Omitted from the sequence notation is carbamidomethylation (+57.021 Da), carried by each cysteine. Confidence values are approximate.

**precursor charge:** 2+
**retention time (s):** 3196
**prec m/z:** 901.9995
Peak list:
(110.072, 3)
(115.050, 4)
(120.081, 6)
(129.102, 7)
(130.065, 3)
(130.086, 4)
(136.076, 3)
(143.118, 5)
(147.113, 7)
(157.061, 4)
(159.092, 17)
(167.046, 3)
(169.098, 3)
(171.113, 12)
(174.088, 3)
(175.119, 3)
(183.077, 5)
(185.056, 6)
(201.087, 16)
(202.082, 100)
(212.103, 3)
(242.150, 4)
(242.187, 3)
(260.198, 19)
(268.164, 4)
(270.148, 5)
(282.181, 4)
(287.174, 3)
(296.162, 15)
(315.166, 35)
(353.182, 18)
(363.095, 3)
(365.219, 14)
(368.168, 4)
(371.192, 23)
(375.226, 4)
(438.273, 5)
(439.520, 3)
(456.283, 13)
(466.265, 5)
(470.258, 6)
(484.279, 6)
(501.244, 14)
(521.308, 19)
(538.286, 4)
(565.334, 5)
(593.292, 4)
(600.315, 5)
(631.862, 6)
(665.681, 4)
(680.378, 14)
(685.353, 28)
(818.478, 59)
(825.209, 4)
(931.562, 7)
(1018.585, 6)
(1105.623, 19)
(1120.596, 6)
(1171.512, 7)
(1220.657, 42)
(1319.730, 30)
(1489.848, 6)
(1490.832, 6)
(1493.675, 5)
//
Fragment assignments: 120.08 (immonium F); 129.10 (y1-H2O); 130.09 (y1-NH3); 143.12 (internal-IG-CO); 147.11 (y1); 171.11 (internal-IG); 183.08 (b2-H2O); 201.09 (b2); 242.15 (internal-AIG); 296.16 (b3-H2O); 353.18 (b4-H2O); 365.22 (y3); 371.19 (b4); 456.28 (a5); 466.27 (b5-H2O); 484.28 (b5); 521.31 (y5); 565.33 (b6-H2O); 818.48 (y8); 931.56 (y9); 1018.59 (y10); 1105.62 (y11); 1220.66 (y12); 1319.73 (y13)
Suggested sequence: EAIGLVDSSLPTVGVFAK (prob. 0.99)
Modified residues: none
Elemental formula: C82H135N19O26
Calculated mass: 1801.9826 Da
Precursor error: +1.0 ppm
Explained intensity: 49%
Cleavages seen: 11 of 17
Protein match: Apoptosis-inducing factor 1, mitochondrial (AIFM1, O95831)
Order not fixed by the main ion series: E1-A2, I3-G4, P11-V13, G14-V15, F16-A17

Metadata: Species of origin: Homo sapiens. Note that fragmentation was by HCD.